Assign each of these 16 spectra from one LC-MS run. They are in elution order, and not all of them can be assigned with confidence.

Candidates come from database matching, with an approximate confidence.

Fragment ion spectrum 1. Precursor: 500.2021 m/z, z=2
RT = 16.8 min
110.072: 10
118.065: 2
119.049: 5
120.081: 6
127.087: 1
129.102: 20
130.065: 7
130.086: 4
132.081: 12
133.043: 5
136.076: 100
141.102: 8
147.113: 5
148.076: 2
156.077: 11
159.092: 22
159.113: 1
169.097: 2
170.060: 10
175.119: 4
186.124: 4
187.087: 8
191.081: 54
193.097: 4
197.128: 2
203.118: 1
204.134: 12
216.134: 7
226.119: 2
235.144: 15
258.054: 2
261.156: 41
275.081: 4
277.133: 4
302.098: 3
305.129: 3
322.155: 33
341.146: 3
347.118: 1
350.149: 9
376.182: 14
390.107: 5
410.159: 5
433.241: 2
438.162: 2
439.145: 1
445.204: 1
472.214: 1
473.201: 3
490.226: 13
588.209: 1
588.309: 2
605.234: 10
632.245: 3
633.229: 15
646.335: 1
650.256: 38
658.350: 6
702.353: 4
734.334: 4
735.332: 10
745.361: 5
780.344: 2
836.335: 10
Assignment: YWC[+57.0215]ND[+57.0215]GK (more likely than not)
Fragment ions: y1-H2O = 129.102, y1-NH3 = 130.086, immonium C(cam) = 133.043, immonium Y = 136.076, y1 = 147.113, immonium W = 159.092, y2-H2O = 186.124, y2 = 204.134, int. C[+57.0215]N = 275.081, a2 = 322.155, int. WC[+57.0215] = 347.118, b2 = 350.149, y3 = 376.182, y6-NH3²⁺ = 410.159, y4-H2O = 472.214, y4-NH3 = 473.201, y4 = 490.226, y5-H2O = 632.245, y5-NH3 = 633.229, y5 = 650.256, y6 = 836.335

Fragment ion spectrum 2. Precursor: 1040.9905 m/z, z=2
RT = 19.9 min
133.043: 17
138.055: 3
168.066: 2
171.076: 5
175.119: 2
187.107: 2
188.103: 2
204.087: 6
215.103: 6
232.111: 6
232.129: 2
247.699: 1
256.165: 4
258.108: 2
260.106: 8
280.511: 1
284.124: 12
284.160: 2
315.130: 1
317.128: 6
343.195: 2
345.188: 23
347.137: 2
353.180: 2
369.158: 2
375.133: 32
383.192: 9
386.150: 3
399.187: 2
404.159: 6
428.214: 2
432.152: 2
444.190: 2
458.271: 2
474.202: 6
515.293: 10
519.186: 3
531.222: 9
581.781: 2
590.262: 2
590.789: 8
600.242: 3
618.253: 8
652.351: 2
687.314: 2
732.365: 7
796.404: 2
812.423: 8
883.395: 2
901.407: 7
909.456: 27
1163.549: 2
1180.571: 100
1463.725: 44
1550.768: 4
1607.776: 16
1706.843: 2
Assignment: DVC[+57.0215]VGSP[+15.9949]GIP[+15.9949]GTP[+15.9949]GSHGLP[+15.9949]GR (more likely than not)
Fragment ions: immonium C(cam) = 133.043, int. P[+15.9949]G = 171.076, y1 = 175.119, a2 = 187.107, b2 = 215.103, int. VC[+57.0215]-CO = 232.111, int. GSP[+15.9949] = 258.108, int. VC[+57.0215] = 260.106, int. P[+15.9949]GI = 284.160, int. GSP[+15.9949]G = 315.130, int. C[+57.0215]VG = 317.128, y3 = 345.188, a3 = 347.137, b3 = 375.133, int. C[+57.0215]VGS = 404.159, y4 = 458.271, b4 = 474.202, y5 = 515.293, b5 = 531.222, y12-H2O²⁺ = 581.781, a6 = 590.262, y12²⁺ = 590.789, b6-H2O = 600.242, b6 = 618.253, y6 = 652.351, y15²⁺ = 732.365, y8 = 796.404, b9-H2O = 883.395, b9 = 901.407, y9 = 909.456, y12-NH3 = 1163.549, y12 = 1180.571, y15 = 1463.725, y16 = 1550.768, y17 = 1607.776, y18 = 1706.843

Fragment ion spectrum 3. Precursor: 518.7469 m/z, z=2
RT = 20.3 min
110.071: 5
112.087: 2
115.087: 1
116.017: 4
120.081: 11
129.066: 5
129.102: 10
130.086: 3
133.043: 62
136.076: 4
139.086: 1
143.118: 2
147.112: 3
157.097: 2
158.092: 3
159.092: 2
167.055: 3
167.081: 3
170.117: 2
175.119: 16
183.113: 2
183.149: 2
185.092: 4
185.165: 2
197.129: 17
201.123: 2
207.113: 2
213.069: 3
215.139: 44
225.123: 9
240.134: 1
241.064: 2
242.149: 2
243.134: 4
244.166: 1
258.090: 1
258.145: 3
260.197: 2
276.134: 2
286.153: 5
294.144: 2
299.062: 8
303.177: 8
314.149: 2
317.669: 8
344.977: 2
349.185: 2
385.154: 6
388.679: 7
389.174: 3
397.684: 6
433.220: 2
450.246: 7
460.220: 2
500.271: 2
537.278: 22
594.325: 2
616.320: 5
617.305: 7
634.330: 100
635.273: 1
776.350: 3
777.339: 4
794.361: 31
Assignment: EIC[+57.0215]PSFQR (almost certain)
Fragment ions: immonium R-NH3 = 112.087, immonium F = 120.081, immonium C(cam) = 133.043, int. PS-CO = 157.097, y1-NH3 = 158.092, int. PS-H2O = 167.081, y1 = 175.119, int. PS = 185.092, a2 = 215.139, b2-H2O = 225.123, b2 = 243.134, int. C[+57.0215]P = 258.090, int. FQ = 276.134, y2-NH3 = 286.153, y2 = 303.177, y5²⁺ = 317.669, b3-H2O = 385.154, y6-H2O²⁺ = 388.679, y6-NH3²⁺ = 389.174, y6²⁺ = 397.684, y3-NH3 = 433.220, y3 = 450.246, int. PSFQ = 460.220, y4 = 537.278, y5-H2O = 616.320, y5-NH3 = 617.305, y5 = 634.330, y6-H2O = 776.350, y6-NH3 = 777.339, y6 = 794.361

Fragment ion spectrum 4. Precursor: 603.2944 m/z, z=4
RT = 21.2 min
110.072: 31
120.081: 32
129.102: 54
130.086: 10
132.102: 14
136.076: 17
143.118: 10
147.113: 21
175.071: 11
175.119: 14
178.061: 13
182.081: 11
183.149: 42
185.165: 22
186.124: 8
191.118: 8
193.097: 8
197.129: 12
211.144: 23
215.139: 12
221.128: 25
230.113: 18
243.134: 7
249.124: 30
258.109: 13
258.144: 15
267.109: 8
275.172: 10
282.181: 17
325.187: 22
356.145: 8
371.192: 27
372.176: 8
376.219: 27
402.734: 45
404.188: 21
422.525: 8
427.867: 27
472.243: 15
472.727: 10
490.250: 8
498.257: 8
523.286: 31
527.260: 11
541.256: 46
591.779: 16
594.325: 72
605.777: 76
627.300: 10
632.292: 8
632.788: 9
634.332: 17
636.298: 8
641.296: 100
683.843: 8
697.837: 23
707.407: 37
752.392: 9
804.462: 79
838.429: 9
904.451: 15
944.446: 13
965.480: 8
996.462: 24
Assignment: KGDTFSC[+57.0215]M[+15.9949]VGH[+57.0215]EALPLAFTQK (less likely); or [+57.0215]-KGDTFSC[+57.0215]M[+15.9949]VGHEALPLAFTQK (less likely)
Positional isomers that this scan does not fully resolve.
Fragment ions for the first candidate: immonium H = 110.072, immonium F = 120.081, y1-H2O = 129.102, y1-NH3 = 130.086, y1 = 147.113, b2 = 186.124, y2-NH3 = 258.144, y2 = 275.172, int. ALP = 282.181, y3 = 376.219, y7²⁺ = 402.734, y4 = 523.286, y5 = 594.325, b6 = 636.298, y6 = 707.407, y7 = 804.462, b17²⁺ = 944.446

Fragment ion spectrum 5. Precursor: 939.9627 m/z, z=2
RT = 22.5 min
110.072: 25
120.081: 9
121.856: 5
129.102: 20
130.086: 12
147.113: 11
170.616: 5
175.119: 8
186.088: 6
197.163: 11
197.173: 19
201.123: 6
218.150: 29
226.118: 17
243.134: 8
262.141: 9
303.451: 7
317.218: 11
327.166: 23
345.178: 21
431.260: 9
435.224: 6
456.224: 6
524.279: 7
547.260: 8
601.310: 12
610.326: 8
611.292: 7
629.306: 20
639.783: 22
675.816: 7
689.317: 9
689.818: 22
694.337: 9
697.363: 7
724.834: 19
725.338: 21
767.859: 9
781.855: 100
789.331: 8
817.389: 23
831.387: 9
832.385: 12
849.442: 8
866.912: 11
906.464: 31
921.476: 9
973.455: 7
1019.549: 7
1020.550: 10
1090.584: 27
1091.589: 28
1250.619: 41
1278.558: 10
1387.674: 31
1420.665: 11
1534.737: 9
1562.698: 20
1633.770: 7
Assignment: GSVTFHC[+57.0215]ALGPEVANVAK and a sodium ion in place of a proton (+21.982 Da), position not fixed by the fragments (highly likely)
Fragment ions: immonium H = 110.072, immonium F = 120.081, y1-H2O = 129.102, y1-NH3 = 130.086, y1 = 147.113, int. AN = 186.088, y2-NH3 = 201.123, y2 = 218.150, b3-H2O = 226.118, y3 = 317.218, b4-H2O = 327.166, b4 = 345.178, y4 = 431.260, int. SVTF = 435.224, a6 = 601.310, b6-H2O = 611.292, b6 = 629.306, b12²⁺ = 639.783, b13²⁺ = 689.317, y13²⁺ = 694.337, b14²⁺ = 724.834, b14²⁺+i = 725.338, b15²⁺ = 781.855, b7 = 789.331, b16²⁺ = 831.387, y8 = 849.442, b17²⁺ = 866.912, y9 = 906.464, b9 = 973.455, y10 = 1019.549, y11 = 1090.584, y11+i = 1091.589, y12 = 1250.619, b12 = 1278.558, y13 = 1387.674, y14 = 1534.737, b15 = 1562.698

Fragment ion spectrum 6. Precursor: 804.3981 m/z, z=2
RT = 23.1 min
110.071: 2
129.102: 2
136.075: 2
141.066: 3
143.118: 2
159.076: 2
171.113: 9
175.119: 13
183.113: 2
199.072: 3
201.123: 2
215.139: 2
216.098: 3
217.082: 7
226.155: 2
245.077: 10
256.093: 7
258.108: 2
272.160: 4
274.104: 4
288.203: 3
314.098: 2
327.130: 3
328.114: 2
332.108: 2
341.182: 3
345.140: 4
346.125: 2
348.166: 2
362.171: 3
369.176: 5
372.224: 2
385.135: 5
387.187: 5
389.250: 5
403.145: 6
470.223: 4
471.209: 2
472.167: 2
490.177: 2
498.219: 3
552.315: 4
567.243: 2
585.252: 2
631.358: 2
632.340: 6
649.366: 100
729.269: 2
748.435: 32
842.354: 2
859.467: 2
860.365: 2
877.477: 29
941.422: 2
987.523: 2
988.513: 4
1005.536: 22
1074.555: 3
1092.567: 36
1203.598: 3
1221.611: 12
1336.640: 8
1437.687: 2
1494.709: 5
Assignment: IGTDESQEVPYTIR (almost certain)
Fragment ions: immonium Y = 136.075, int. GT-H2O = 141.066, a2 = 143.118, int. GT = 159.076, b2 = 171.113, y1 = 175.119, int. TD-H2O = 199.072, int. TI = 215.139, int. SQ = 216.098, int. TD = 217.082, int. DE = 245.077, int. GTD-H2O = 256.093, int. QE = 258.108, b3 = 272.160, int. GTD = 274.104, y2 = 288.203, int. DES-H2O = 314.098, int. ESQ-H2O = 327.130, int. TDE-H2O = 328.114, int. DES = 332.108, int. ESQ = 345.140, int. TDE = 346.125, int. PYT = 362.171, b4-H2O = 369.176, y3-NH3 = 372.224, b4 = 387.187, y3 = 389.250, int. GTDE = 403.145, b5-H2O = 498.219, y4 = 552.315, b6-H2O = 585.252, y5-H2O = 631.358, y5-NH3 = 632.340, y5 = 649.366, y6 = 748.435, b8-H2O = 842.354, y7-H2O = 859.467, b8 = 860.365, y7 = 877.477, b9-H2O = 941.422, y8-H2O = 987.523, y8-NH3 = 988.513, y8 = 1005.536, y9-H2O = 1074.555, y9 = 1092.567, y10-H2O = 1203.598, y10 = 1221.611, y11 = 1336.640, y12 = 1437.687, y13 = 1494.709

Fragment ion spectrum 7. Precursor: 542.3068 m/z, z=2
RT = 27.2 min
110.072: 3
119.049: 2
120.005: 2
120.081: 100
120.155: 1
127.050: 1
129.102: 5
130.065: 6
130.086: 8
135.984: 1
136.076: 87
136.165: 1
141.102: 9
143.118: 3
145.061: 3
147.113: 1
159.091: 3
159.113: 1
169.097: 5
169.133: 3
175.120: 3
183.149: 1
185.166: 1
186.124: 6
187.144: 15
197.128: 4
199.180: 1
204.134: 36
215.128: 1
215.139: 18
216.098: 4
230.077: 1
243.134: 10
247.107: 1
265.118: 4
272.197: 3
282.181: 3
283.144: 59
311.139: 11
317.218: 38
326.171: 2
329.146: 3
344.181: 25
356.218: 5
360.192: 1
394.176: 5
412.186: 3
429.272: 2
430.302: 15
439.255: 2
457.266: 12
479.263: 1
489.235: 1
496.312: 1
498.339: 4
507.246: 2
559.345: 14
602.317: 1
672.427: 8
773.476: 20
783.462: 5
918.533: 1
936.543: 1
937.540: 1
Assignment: no reliable match

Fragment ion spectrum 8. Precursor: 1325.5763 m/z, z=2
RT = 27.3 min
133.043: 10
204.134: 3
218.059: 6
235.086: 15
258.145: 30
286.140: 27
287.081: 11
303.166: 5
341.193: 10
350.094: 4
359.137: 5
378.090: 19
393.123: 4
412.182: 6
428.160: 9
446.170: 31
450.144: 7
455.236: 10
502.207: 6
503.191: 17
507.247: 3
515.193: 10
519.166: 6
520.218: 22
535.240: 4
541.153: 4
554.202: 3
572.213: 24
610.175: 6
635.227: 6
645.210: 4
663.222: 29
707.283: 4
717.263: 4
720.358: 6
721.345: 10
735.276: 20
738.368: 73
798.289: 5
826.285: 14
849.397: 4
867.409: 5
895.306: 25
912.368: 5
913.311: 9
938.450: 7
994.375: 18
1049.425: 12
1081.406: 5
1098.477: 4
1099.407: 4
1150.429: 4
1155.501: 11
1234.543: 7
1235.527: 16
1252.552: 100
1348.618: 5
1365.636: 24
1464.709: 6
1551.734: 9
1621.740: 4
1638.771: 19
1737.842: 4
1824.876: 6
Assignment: [+57.0215]-DLC[+57.0215]GC[+57.0215]YSVSSVLPGC[+57.0215]AEPWNHGK (more likely than not)
Fragment ions: immonium C(cam) = 133.043, y2 = 204.134, int. C[+57.0215]G = 218.059, a2 = 258.145, b2 = 286.140, y3 = 341.193, int. C[+57.0215]GC[+57.0215] = 378.090, b3-H2O = 428.160, b3 = 446.170, y4 = 455.236, b4 = 503.191, int. PGC[+57.0215]AE = 515.193, int. PWNH = 535.240, int. C[+57.0215]GC[+57.0215]Y = 541.153, a5 = 635.227, b5-H2O = 645.210, b5 = 663.222, y6-NH3 = 721.345, y6 = 738.368, a6 = 798.289, b6 = 826.285, y7-H2O = 849.397, y7 = 867.409, b7-H2O = 895.306, b7 = 913.311, y8 = 938.450, b8-H2O = 994.375, b9-H2O = 1081.406, y9 = 1098.477, b9 = 1099.407, y10 = 1155.501, y11-H2O = 1234.543, y11-NH3 = 1235.527, y11 = 1252.552, y12-NH3 = 1348.618, y12 = 1365.636, y13 = 1464.709, y14 = 1551.734, y15-NH3 = 1621.740, y15 = 1638.771, y16 = 1737.842, y17 = 1824.876

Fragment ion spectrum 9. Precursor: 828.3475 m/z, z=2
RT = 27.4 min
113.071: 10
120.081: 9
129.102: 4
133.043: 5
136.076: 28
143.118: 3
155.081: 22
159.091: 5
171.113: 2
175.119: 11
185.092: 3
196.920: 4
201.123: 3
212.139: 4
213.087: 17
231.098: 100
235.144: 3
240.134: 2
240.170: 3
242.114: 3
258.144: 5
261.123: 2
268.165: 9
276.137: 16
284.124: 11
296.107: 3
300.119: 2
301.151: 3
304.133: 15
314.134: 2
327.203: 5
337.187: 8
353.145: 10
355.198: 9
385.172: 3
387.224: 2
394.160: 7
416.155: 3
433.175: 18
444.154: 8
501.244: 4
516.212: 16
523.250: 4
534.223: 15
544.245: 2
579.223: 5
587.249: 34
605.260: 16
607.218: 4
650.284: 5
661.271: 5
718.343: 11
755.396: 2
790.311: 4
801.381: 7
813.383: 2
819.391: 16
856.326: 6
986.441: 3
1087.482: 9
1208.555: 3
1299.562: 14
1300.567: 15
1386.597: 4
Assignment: [+57.0215]-M[+15.9949]VETALTPDAC[+57.0215]YPD (more likely than not)
Fragment ions: immonium C(cam) = 133.043, immonium Y = 136.076, y2-H2O = 213.087, y2 = 231.098, b2-CH4SO = 240.134, int. YP = 261.123, a2 = 276.137, int. PDA = 284.124, b2 = 304.133, int. TPD = 314.134, int. TPDA = 385.172, int. TALT = 387.224, y3 = 394.160, b3 = 433.175, int. PDAC[+57.0215] = 444.154, b4-H2O = 516.212, b4 = 534.223, b5-H2O = 587.249, b5 = 605.260, y5-H2O = 607.218, b6 = 718.343, b7-CH4SO = 755.396, b7-H2O = 801.381, b7 = 819.391

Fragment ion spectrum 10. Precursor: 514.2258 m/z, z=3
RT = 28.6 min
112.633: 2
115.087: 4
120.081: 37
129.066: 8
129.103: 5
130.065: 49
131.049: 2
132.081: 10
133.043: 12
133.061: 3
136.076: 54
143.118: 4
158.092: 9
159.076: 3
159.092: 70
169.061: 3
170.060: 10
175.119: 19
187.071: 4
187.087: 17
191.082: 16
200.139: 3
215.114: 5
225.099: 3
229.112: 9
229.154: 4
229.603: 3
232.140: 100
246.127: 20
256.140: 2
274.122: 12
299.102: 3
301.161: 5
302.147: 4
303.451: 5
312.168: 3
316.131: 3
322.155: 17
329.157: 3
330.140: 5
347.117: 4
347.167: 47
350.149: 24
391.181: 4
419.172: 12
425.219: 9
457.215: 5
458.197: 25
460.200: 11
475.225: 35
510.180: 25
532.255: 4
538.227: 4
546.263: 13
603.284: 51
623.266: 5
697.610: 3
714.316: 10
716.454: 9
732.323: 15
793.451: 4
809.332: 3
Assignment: YWC[+57.0215]LWEGAQN[+0.9840]GR (almost certain)
Fragment ions: int. GA = 129.066, immonium C(cam) = 133.043, immonium Y = 136.076, y1-NH3 = 158.092, int. EG-CO = 159.076, immonium W = 159.092, int. EG-H2O = 169.061, y1 = 175.119, int. EG = 187.071, y2-NH3 = 215.114, y4-NH3²⁺ = 229.603, y2 = 232.140, int. C[+57.0215]L-CO = 246.127, int. C[+57.0215]L = 274.122, y6²⁺ = 302.147, int. WE = 316.131, a2 = 322.155, y3-H2O = 329.157, y3-NH3 = 330.140, int. WC[+57.0215] = 347.117, y3 = 347.167, b2 = 350.149, y4-H2O = 457.215, y4-NH3 = 458.197, int. WC[+57.0215]L = 460.200, y4 = 475.225, b3 = 510.180, y5 = 546.263, y6 = 603.284, b4 = 623.266, y7-H2O = 714.316, y7 = 732.323

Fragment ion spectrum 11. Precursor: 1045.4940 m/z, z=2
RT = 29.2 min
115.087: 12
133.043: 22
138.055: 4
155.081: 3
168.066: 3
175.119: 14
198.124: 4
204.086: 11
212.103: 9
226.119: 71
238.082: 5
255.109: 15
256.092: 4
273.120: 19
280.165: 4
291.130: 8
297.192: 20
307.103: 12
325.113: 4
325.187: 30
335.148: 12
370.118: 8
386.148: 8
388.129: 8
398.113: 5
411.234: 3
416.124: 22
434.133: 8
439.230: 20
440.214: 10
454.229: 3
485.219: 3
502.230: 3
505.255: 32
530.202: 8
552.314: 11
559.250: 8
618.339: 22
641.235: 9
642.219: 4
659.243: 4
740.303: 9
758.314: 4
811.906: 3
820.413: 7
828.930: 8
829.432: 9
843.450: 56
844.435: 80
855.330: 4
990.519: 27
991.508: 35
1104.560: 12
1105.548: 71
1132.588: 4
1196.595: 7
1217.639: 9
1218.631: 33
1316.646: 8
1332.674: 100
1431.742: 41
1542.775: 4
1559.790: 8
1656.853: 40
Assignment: EGSC[+57.0215]PQVNINFPQ[+0.9840]LGLC[+57.0215]R (about even); or EGSC[+57.0215]PQVNIN[+0.9840]FPQLGLC[+57.0215]R (about even)
Positional isomers that this scan does not fully resolve.
Fragment ions for the first candidate: immonium C(cam) = 133.043, y1 = 175.119, int. PQ-CO = 198.124, int. PQ = 226.119, b3-H2O = 256.092, int. PQV = 325.187, y2 = 335.148, int. C[+57.0215]PQ = 386.148, b4-H2O = 416.124, b4 = 434.133, int. PQVN = 439.230, int. C[+57.0215]PQV = 485.219, y4 = 505.255, int. PQVNI = 552.314, y5 = 618.339, b6-H2O = 641.235, b6-NH3 = 642.219, b6 = 659.243, b7-H2O = 740.303, b7 = 758.314, y14-NH3²⁺ = 820.413, y14²⁺ = 828.930, y14²⁺+i = 829.432, y7 = 844.435, b8-NH3 = 855.330, y8 = 991.508, y9 = 1105.548, y10 = 1218.631, y11 = 1332.674, y12 = 1431.742, y13-NH3 = 1542.775, y13 = 1559.790, y14 = 1656.853

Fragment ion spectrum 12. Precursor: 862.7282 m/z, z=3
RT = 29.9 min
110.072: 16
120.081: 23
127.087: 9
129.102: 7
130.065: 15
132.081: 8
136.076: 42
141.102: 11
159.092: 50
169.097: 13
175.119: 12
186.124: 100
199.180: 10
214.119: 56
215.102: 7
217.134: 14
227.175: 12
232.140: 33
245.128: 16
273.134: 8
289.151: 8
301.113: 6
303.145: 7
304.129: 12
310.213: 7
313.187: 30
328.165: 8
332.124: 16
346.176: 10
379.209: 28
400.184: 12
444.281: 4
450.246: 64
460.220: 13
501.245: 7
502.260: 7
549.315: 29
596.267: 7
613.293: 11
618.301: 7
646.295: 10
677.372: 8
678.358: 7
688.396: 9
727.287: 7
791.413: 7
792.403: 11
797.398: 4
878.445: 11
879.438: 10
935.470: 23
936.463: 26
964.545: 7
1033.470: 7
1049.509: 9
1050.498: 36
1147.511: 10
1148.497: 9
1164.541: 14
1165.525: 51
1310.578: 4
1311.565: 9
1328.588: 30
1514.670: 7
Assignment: NVVDGQPFTNWYDN[+0.9840]GSNQVAFGR (more likely than not); or NVVDGQPFTNWYDNGSNQ[+0.9840]VAFGR (less likely); or NVVDGQPFTNWYDNGSN[+0.9840]QVAFGR (less likely)
Positional isomers that this scan does not fully resolve.
Fragment ions for the first candidate: immonium F = 120.081, immonium Y = 136.076, immonium W = 159.092, y1 = 175.119, a2 = 186.124, b2 = 214.119, int. VD = 215.102, int. PF-CO = 217.134, y2 = 232.140, int. PF = 245.128, int. DGQ = 301.113, b3 = 313.187, int. PFT-H2O = 328.165, int. PFT = 346.176, y3 = 379.209, int. VDGQ = 400.184, y4 = 450.246, int. PFTN = 460.220, y5 = 549.315, b6-NH3 = 596.267, b6 = 613.293, int. PFTNW = 646.295, y6 = 677.372, y7 = 791.413, y8 = 878.445, y9 = 935.470, y10-NH3 = 1033.470, y10 = 1050.498, y11-H2O = 1147.511, y11-NH3 = 1148.497, y11 = 1165.525, y12-H2O = 1310.578, y12-NH3 = 1311.565, y12 = 1328.588, y13 = 1514.670

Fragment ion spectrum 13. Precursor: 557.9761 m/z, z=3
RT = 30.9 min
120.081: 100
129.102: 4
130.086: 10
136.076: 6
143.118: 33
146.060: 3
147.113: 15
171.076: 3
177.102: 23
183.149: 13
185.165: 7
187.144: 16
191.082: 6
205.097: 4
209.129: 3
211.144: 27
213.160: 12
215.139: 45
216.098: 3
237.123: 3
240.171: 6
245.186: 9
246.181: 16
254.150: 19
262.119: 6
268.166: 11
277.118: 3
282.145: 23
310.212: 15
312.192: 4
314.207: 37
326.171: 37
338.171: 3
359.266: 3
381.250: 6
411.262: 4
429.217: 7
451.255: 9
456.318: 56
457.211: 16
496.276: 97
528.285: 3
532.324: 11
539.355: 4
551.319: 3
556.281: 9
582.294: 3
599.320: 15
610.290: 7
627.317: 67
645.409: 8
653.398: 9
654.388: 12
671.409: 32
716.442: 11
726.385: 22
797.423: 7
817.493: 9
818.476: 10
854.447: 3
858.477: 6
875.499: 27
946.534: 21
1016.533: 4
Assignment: [+57.0215]-IPLDMVAGFNTPLVK (more likely than not)
Fragment ions: immonium F = 120.081, y1-H2O = 129.102, y1-NH3 = 130.086, a1 = 143.118, y1 = 147.113, int. GF-CO = 177.102, int. PL-CO = 183.149, int. LV-CO = 185.165, int. GF = 205.097, int. PL = 211.144, int. LV = 213.160, int. NT = 216.098, a2 = 240.171, y2 = 246.181, int. FN = 262.119, b2 = 268.166, int. PLV = 310.212, int. TPL = 312.192, int. PLD = 326.171, y3 = 359.266, b3 = 381.250, int. TPLV = 411.262, y4 = 456.318, int. PLDM = 457.211, b4 = 496.276, y5-H2O = 539.355, int. PLDMV = 556.281, a5 = 599.320, b5 = 627.317, y6-H2O = 653.398, y6-NH3 = 654.388, y6 = 671.409, b6 = 726.385, b7 = 797.423, y7 = 818.476, b8 = 854.447, y8-NH3 = 858.477, y8 = 875.499, y9 = 946.534

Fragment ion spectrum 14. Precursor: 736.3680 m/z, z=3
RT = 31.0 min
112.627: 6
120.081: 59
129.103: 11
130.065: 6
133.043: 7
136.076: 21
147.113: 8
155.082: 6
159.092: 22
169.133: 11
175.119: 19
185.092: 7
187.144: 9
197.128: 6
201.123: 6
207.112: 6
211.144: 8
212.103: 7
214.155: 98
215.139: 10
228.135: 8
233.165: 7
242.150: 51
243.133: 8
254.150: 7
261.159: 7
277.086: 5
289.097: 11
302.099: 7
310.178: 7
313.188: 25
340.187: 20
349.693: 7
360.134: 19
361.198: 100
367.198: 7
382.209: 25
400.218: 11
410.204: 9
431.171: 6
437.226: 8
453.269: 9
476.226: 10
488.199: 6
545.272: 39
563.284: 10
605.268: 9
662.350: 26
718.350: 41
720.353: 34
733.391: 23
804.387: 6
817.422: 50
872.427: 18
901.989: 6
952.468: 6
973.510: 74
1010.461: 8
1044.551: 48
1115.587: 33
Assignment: [+57.0215]-ALASYVAAC[+57.0215]QAAGVVIEDWR (more likely than not)
Fragment ions: immonium C(cam) = 133.043, immonium Y = 136.076, immonium W = 159.092, y1 = 175.119, a2 = 214.155, int. IE-CO = 215.139, int. AGV = 228.135, b2 = 242.150, int. IE = 243.133, int. C[+57.0215]Q = 289.097, b3 = 313.188, int. AC[+57.0215]Q = 360.134, y2 = 361.198, b4-H2O = 382.209, b4 = 400.218, int. AAC[+57.0215]Q = 431.171, y3 = 476.226, b5-H2O = 545.272, b5 = 563.284, y4 = 605.268, b6 = 662.350, y5 = 718.350, b7 = 733.391, y6 = 817.422, y8 = 973.510, y9 = 1044.551, y10 = 1115.587

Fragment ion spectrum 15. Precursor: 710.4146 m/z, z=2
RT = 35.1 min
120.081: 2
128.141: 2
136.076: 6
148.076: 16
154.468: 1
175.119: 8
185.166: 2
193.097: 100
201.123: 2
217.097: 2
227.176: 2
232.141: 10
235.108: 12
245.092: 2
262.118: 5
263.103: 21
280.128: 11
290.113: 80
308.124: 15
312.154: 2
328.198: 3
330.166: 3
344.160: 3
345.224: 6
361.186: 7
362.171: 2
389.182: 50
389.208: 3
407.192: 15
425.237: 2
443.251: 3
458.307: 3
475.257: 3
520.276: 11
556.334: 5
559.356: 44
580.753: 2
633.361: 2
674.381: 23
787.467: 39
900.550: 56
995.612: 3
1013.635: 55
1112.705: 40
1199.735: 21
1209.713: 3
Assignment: [+57.0215]-YSVILLDTLLGR (highly likely)
Fragment ions: immonium Y = 136.076, y1 = 175.119, a1 = 193.097, int. IL = 227.176, y2 = 232.141, a2 = 280.128, b2-H2O = 290.113, b2 = 308.124, int. LDT-H2O = 312.154, y3-NH3 = 328.198, int. LDT = 330.166, y3 = 345.224, b3-H2O = 389.182, b3 = 407.192, int. LLDT = 443.251, y4 = 458.307, b4 = 520.276, y5 = 559.356, b5 = 633.361, y6 = 674.381, y7 = 787.467, y8 = 900.550, y9 = 1013.635, y10 = 1112.705, y11 = 1199.735

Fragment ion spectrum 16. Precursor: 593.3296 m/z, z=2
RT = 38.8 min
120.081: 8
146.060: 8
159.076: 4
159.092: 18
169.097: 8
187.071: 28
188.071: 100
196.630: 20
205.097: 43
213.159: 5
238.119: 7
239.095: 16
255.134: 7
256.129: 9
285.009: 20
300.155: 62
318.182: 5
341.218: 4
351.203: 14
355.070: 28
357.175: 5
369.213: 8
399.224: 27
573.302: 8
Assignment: DALVLTPASLW (almost certain)
Fragment ions: a2 = 159.076, immonium W = 159.092, int. PA = 169.097, b2 = 187.071, y1 = 205.097, int. LV = 213.159, int. PAS-H2O = 238.119, int. PAS = 256.129, b3 = 300.155, y2 = 318.182, int. TPAS = 357.175, int. PASL = 369.213, b4 = 399.224, y5 = 573.302

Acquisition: The sample derives from Homo sapiens. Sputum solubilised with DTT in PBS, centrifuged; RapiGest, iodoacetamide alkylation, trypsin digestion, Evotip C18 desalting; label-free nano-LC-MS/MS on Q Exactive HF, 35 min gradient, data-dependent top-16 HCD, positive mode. Sample conditions: material: sputum. Proteins were cut into peptides with trypsin. The instrument used was Q Exactive HF.